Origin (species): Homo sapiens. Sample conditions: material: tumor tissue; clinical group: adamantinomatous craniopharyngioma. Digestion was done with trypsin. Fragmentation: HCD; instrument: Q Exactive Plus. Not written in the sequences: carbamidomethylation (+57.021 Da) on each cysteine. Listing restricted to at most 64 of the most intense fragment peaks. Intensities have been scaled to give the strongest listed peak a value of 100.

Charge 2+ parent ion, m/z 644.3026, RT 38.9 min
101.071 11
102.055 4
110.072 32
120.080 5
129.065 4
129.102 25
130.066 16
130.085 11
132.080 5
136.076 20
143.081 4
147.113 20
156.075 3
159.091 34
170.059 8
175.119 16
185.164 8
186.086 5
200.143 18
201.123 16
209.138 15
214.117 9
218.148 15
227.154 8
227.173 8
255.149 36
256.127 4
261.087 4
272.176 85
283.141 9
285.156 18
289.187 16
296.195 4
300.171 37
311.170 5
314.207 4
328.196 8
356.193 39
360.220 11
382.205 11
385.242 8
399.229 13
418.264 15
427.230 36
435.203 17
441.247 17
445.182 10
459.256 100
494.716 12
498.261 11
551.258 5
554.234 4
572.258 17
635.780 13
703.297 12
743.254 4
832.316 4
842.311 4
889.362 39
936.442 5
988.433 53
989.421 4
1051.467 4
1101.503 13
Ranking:
1. WLVGEMHCQK (0.99)
Mods: only the fixed ones
Molecular formula: C56H86N16O15S2
Precursor error: +0.5 ppm
Matched intensity: 45%
Bond coverage: 7 of 9
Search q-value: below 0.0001
Order not shown by the fragments: G4-E5, C8-Q9
Assigned peaks: 272.18 is a2, 988.43 is y8, 889.36 is y7, 300.17 is b2, 159.09 is imm(W), 110.07 is imm(H), 129.10 is y1-H2O, 147.11 is y1, 435.20 is y3, 572.26 is y4, 399.23 is b3, 1101.50 is y9, 635.78 is precursor-NH3^2+, 494.72 is y8^2+, 703.30 is y5, 130.09 is y1-NH3, 101.07 is imm(Q), 445.18 is y7^2+, 551.26 is y9^2+, 102.06 is imm(E)